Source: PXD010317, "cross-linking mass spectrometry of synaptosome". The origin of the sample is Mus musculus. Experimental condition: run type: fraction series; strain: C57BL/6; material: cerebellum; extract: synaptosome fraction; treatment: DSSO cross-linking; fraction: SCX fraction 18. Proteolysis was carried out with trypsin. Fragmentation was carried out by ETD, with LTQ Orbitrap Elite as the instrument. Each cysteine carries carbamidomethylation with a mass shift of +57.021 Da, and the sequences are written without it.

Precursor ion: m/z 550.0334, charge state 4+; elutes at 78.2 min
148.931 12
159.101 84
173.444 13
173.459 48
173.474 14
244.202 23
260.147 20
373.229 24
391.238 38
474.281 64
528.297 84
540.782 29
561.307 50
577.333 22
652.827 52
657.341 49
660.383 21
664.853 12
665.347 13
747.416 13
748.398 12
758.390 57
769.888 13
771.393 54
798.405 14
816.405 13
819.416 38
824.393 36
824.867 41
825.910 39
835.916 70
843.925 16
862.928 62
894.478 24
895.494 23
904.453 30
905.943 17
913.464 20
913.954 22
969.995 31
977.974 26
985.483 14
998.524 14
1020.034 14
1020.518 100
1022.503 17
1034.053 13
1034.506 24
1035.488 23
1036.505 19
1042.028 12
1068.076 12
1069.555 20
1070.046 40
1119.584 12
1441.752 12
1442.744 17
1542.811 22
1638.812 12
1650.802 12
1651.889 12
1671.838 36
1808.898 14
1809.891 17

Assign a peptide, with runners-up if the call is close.
LLM[Oxidation]HETQPPSHFSVSTITR, probability 0.99

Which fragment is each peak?
z1 at 159.101, c2 at 244.202, z2 at 260.147, z3 at 373.229, c3 at 391.238, z4 at 474.281, c4 at 528.297, c9++ at 540.782, z5 at 561.307, y5 at 577.333, c11++ at 652.827, c5 at 657.341, z6 at 660.383, z7 at 747.416, c6 at 758.390, c13++ at 769.888, z14++ at 771.393, c14++ at 819.416, z15++ at 835.916, c15++ at 862.928, z8 at 894.478, z8+H at 895.494, z16++ at 904.453, c16++ at 913.464, c17++ at 969.995, z17++ at 977.974, c18++ at 1020.518, z18++ at 1034.506, z10+H at 1119.584, z13+H at 1441.752, z13+H iso1 at 1442.744, z15+H at 1671.838, z16+H at 1808.898, z16+H iso1 at 1809.891

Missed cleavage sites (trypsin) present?
No missed cleavages.

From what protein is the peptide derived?
Huntingtin (Htt, P42859), residues 944 to 962.

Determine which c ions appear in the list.
c2, c3, c4, c5, c6, c9, c11, c13, c14, c15, c16, c17 and c18.